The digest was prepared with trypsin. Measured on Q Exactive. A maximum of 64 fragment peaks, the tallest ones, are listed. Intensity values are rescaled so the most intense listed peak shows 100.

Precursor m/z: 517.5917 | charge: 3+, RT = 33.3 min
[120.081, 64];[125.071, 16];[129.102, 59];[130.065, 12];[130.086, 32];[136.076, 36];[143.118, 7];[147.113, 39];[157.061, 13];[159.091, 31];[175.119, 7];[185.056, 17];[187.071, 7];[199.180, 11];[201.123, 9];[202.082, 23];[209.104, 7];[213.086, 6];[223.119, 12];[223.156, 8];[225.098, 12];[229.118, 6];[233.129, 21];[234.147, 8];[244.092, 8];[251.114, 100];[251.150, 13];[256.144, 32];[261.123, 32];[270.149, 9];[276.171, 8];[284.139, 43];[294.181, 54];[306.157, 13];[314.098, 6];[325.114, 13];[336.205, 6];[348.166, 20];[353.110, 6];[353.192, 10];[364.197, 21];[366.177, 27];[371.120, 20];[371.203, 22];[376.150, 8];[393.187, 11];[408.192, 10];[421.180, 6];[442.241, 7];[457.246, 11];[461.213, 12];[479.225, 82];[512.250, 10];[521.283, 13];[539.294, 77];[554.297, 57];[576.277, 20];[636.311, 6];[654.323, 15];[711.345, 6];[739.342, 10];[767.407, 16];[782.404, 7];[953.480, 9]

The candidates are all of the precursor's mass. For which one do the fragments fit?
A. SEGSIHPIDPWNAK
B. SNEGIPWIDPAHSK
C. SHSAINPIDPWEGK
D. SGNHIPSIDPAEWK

Pick B, SNEGIPWIDPAHSK. Matched b and y ions by option: 1 for A, 10 for B, 3 for C and 1 for D.

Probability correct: 99%
Annotated peaks: 147.113 = y1 +K; 234.147 = y2 +S; 371.203 = y3 +H; 442.241 = y4 +A; 539.294 = y5 +P; 270.149 = y5^2; 654.323 = y6 +D; 767.407 = y7 +I; 953.480 = y8 +W; 202.082 = b2 +SN; 129.102 = y1-H2O; 130.086 = y1-NH3; 353.192 = y3-H2O; 521.283 = y5-H2O; 636.311 = y6-H2O; 185.056 = b2-NH3; 314.098 = b3-NH3; 371.120 = b4-NH3; 306.157 = internal PAH; 393.187 = internal PAHS; 421.180 = internal DPAH; 512.250 = internal PWID; 159.091 = imm(W)